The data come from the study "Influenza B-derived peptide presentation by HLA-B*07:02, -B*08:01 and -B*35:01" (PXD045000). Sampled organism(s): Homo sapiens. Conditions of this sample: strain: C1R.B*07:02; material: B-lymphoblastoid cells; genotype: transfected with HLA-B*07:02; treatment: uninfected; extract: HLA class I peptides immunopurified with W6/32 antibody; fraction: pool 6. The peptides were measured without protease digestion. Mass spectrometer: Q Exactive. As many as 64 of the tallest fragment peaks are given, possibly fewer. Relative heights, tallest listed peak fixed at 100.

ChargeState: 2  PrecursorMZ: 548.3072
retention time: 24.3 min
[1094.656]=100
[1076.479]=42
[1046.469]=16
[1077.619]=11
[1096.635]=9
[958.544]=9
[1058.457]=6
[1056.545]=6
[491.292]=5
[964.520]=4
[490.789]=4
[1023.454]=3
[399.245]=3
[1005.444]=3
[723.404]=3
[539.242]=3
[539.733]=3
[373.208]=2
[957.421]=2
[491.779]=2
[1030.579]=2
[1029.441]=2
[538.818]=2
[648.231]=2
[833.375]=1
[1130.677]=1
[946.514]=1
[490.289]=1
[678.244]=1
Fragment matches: y4 373.21; y9 958.54; b6 723.40; b9 +PGS 964.52; b9-H2O 946.51
Potential peptides:
1. HPRKGFPGSL: 90%
Modified residues: none; Calculated mass: 1094.5985 Da